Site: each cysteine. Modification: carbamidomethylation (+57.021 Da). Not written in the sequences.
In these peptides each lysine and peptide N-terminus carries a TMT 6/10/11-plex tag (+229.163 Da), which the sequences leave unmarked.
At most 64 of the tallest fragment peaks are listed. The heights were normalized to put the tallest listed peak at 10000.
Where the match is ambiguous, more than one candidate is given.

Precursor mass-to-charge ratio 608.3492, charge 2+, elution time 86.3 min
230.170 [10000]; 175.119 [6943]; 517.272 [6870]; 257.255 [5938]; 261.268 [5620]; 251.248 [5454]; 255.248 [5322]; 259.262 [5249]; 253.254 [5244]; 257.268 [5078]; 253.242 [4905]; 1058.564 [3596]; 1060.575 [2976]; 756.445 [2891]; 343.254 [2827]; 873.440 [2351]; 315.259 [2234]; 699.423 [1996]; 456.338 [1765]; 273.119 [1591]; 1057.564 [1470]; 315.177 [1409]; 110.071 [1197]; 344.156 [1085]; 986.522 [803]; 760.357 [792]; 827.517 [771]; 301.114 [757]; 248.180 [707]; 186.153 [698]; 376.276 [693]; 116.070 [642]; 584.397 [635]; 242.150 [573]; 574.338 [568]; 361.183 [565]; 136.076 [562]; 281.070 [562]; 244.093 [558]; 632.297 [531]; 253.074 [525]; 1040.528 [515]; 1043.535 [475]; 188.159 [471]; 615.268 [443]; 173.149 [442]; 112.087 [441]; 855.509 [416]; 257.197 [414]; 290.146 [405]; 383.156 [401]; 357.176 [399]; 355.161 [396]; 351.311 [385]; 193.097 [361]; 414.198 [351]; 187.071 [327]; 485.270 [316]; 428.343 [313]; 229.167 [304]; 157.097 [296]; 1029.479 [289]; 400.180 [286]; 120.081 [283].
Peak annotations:
m/z 112.087: R-NH3 immonium
m/z 175.119: y1
m/z 230.170: whole tag
m/z 273.119: y2-NH3
m/z 290.146: y2
m/z 301.114: internal QDG
m/z 315.259: a1
m/z 343.254: b1
m/z 344.156: y3-NH3
m/z 357.176: internal IQD
m/z 361.183: y3
m/z 400.180: internal QDGV
m/z 414.198: internal IQDG
m/z 428.343: a2
m/z 456.338: b2
m/z 517.272: y5
m/z 584.397: b3
m/z 615.268: y6-NH3
m/z 632.297: y6
m/z 699.423: b4
m/z 756.445: b5
m/z 760.357: y7
m/z 827.517: a6
m/z 855.509: b6
m/z 873.440: y8
Candidates:
#1 IIQDGVADR (secure, 99%)
Protein's organism: Mytilus galloprovincialis | Residues the ladder does not order: none

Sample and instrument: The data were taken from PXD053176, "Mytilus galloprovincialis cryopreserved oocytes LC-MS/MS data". Derived from Mytilus galloprovincialis. The sample: material: oocytes; multiplexed conditions: seawater control, DMSO 1.5 M, ethylene glycol 1.5 M, each cryoprotectant with flash freezing or monitored slow freezing; fraction: 3. Proteolysis was carried out with trypsin. Spectrometer: LTQ Orbitrap Elite.